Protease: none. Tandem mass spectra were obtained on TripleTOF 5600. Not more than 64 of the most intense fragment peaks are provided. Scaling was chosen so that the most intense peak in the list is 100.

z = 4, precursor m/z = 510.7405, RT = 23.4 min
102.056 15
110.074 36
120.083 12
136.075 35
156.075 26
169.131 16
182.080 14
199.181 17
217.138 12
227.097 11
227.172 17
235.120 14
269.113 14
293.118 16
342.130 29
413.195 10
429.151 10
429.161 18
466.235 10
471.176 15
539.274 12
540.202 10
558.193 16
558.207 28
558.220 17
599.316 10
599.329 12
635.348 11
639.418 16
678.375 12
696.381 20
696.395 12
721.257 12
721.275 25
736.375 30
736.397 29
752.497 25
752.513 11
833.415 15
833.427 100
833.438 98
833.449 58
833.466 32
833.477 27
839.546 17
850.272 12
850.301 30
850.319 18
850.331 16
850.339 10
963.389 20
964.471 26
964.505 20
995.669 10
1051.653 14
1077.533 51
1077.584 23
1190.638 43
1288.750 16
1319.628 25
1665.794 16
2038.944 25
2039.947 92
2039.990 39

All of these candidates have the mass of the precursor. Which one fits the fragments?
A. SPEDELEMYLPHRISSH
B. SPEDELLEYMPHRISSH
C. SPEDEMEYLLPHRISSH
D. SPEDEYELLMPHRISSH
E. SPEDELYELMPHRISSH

SPEDEYELLMPHRISSH, listed as D. Ion types: b and y; matched: 6 for A, 7 for B, 6 for C, 13 for D and 10 for E.

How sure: 99%
Assigned peaks: immonium E (102.06) | immonium H (110.07) | immonium Y (136.08) | y1 (156.08) | int. PED (342.13) | b4 (429.16) | int. PEDE (471.18) | y9++ (539.27) | b5-H2O (540.20) | b5 (558.21) | y5 (599.33) | int. PHRISS (678.38) | b6 (721.28) | y6 (736.38) | y7 (833.44) | b7 (850.32) | b8 (963.39) | y8 (964.47) | y9 (1077.58) | y10 (1190.64) | prec (2039.95)